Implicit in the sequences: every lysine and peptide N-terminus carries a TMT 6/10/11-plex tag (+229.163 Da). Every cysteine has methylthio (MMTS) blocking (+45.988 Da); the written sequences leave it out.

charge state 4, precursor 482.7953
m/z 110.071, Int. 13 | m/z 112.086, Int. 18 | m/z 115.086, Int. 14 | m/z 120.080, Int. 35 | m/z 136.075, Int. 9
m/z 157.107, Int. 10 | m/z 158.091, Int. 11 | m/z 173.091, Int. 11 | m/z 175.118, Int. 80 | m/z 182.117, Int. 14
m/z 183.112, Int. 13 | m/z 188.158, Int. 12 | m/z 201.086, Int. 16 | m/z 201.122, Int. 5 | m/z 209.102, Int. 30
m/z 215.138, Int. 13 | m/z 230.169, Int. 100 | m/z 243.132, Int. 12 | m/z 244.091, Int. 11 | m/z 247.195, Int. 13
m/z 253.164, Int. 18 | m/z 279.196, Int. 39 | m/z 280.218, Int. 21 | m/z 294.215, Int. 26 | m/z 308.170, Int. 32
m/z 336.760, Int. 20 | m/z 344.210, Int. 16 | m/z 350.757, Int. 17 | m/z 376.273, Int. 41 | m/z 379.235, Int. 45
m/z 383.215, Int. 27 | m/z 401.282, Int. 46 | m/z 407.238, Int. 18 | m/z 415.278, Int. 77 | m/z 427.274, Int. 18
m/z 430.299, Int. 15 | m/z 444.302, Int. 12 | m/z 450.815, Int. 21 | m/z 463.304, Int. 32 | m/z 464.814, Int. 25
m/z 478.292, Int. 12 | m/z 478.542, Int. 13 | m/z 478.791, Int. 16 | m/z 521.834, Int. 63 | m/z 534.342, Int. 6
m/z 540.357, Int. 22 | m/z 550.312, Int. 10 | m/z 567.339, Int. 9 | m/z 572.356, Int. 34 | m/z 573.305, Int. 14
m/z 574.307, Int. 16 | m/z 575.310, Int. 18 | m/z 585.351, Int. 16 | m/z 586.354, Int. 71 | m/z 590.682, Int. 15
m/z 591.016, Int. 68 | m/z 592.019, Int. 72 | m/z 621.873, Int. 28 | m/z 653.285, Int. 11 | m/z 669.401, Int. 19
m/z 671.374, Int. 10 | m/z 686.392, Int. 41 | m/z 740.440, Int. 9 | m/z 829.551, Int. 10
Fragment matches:
175.118 y1
444.302 y3
279.196 y4++
379.235 y6++
550.312 y9++
671.374 y11++
294.215 b1++
350.757 b2++
829.551 b3
415.278 b3++
464.814 b4++
521.834 b5++
586.354 b6++
621.873 b7++
686.392 b8++
585.351 b11+++
157.107 y1-H2O
158.091 y1-NH3
427.274 y3-NH3
540.357 y4-NH3
669.401 y5-NH3
740.440 y6-NH3
478.292 p-H2O++++
478.542 p-NH3++++
173.091 internal EA-CO
201.086 internal EA
215.138 internal LE-CO
243.132 internal LE
244.091 internal NE
112.086 imm. R-NH3
230.169 cleaved tag
478.791 p-NH3++++ M+1
Sequence: KLEVNEAELLRR
Confidence: confident
Mods: only the fixed ones | Chemical formula: C79[13C]8H152N22[15N]2O24 | Error: -5.2 ppm | Share of listed intensity explained: 55% | Cleavages seen: 10 of 11 | Order taken from the database: L10-R11

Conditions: The study's record names Mus musculus and Rattus norvegicus. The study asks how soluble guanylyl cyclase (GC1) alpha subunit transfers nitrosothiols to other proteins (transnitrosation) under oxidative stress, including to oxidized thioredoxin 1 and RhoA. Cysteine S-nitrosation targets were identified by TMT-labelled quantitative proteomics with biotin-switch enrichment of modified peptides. Enzymatic digestion was performed using trypsin. The instrument in this experiment was Q Exactive HF.